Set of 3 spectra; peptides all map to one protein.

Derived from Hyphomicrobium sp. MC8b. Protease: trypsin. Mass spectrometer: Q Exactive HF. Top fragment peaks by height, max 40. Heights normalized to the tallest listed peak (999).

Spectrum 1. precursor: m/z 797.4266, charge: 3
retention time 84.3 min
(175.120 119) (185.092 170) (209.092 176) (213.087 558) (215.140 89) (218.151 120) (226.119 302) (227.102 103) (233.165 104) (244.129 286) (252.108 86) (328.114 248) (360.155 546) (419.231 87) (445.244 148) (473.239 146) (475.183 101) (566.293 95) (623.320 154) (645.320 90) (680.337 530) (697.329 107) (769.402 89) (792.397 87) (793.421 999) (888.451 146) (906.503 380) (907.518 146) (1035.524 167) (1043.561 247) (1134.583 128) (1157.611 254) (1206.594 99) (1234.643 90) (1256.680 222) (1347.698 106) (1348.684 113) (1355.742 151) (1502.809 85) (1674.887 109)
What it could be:
* KDPDFITAFVVNHILGGGGFSAK (fairly confident)
Fragment ions: 793.421 is y9, 213.087 is internal DP, 360.155 is internal PDF, 680.337 is y8, 906.503 is y10, 226.119 is b2-H2O, 244.129 is b2, 1157.611 is y12, 328.114 is internal DPD, 1043.561 is y11, 1256.680 is y13, 185.092 is internal DP-CO, 1035.524 is b9, 623.320 is y7, 1355.742 is y14, 445.244 is y10-NH3 2+, 888.451 is b8, 473.239 is internal PDFI, 1134.583 is b10, 218.151 is y2, 1674.887 is y17, 1347.698 is b12, 227.102 is b2-NH3, 475.183 is internal DPDF, 566.293 is y6, 645.320 is internal PDFITA, 215.140 is internal IT, 419.231 is internal TAFV, 252.108 is internal NH, 1502.809 is y15

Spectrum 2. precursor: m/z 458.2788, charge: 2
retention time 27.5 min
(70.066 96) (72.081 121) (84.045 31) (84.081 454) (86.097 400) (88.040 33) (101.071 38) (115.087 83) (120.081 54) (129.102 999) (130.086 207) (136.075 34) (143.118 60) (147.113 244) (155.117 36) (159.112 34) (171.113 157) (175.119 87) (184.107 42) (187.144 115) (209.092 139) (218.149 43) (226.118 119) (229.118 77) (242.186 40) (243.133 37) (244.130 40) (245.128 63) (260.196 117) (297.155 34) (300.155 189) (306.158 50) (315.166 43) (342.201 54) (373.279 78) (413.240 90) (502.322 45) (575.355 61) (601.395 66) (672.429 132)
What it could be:
* DKAVELLK (confident)
Fragment ions: 129.102 is y1-H2O, 84.081 is imm(K-NH3), 86.097 is imm(L/I), 147.113 is y1, 130.086 is y1-NH3, 300.155 is internal AVE, 672.429 is y6, 72.081 is imm(V), 226.118 is b2-H2O, 260.196 is y2, 413.240 is internal AVEL, 373.279 is y3, 601.395 is y5, 342.201 is internal VEL, 502.322 is y4, 315.166 is b3, 242.186 is y2-H2O, 244.130 is b2, 297.155 is b3-H2O, 88.040 is a1, 84.045 is imm(E-H2O)

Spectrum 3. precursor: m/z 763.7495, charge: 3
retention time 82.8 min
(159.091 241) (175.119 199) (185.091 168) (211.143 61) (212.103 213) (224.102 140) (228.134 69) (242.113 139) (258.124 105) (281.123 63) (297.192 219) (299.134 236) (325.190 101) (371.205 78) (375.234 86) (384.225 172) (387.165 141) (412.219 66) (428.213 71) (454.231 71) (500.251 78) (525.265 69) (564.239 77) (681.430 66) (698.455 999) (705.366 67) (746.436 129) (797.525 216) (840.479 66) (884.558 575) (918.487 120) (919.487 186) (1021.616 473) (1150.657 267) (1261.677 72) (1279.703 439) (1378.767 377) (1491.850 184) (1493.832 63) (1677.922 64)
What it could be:
* SPGGIEAWLVEEHSVPLISLR (confident)
Fragment ions: 698.455 is y6, 884.558 is y8, 1021.616 is y9, 1279.703 is y11, 1378.767 is y12, 1150.657 is y10, 159.091 is imm(W), 299.134 is b4, 797.525 is y7, 212.103 is internal PGG, 175.119 is y1, 1491.850 is y13, 384.225 is a5, 185.091 is b2, 387.165 is internal EAW, 224.102 is b3-H2O, 242.113 is b3, 746.436 is y13 2+, 258.124 is internal AW, 375.234 is y3, 371.205 is internal AWL, 500.251 is internal IEAW, 1261.677 is y11-H2O, 454.231 is internal PGGIE, 525.265 is internal PGGIEA, 228.134 is internal GGI, 412.219 is b5, 681.430 is y6-NH3, 1677.922 is y14, 281.123 is b4-H2O, 211.143 is internal PL

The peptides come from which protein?
Zinc protease (SAMN04488557_2612, A0A1I7NLR7, Hyphomicrobium facile).

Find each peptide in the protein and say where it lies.
SPGGIEAWLVEEHSVPLISLR (49-69), DKAVELLK (138-145), KDPDFITAFVVNHILGGGGFSAK (292-314).

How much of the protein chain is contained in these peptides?
The sequence coverage is 52 of 472 residues, equal to 11%.